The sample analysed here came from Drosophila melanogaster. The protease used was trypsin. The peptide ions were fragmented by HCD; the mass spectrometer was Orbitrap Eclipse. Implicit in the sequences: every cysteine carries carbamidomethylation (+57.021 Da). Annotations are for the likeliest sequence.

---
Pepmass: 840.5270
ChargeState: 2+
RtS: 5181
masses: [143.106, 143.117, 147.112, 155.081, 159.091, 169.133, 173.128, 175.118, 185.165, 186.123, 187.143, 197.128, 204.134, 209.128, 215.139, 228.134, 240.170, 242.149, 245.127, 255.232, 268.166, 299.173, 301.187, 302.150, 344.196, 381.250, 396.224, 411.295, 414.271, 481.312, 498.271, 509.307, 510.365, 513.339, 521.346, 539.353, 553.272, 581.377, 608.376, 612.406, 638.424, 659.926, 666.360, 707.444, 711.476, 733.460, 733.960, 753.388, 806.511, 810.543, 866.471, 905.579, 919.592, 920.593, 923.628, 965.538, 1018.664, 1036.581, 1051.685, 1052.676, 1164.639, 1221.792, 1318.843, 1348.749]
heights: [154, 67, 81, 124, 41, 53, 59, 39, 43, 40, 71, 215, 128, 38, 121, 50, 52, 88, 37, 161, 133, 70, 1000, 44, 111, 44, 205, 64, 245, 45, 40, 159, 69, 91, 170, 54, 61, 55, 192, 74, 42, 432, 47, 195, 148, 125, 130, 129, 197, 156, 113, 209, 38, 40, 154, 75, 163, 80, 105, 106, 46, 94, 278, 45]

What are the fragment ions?
147.112 y1 +K; 204.134 y2 +G; 301.187 y3 +P; 414.271 y4 +L; 513.339 y5 +V; 612.406 y6 +V; 711.476 y7 +V; 810.543 y8 +V; 923.628 y9 +L; 1051.685 y10 +Q; 1221.792 y12 +GL; 1318.843 y13 +P; 659.926 y13++; 733.460 y14++ +F; 215.139 b2 +IT; 186.123 y2-H2O; 197.128 b2-H2O; 344.196 b3-H2O; 498.271 b5-H2O; 187.143 a2; 155.081 int. PG; 242.149 int. LQ; 245.127 int. FP; 268.166 int. PGL; 299.173 int. GLQ; 302.150 int. FPG; 396.224 int. PGLQ; 411.295 int. LVVV; 509.307 int. PGLQL; 608.376 int. PGLQLV; 733.960 y14++ M+1

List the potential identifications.
1. ITFPGLQLVVVVLPGK	high

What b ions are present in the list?
b2.

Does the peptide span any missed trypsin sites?
None present.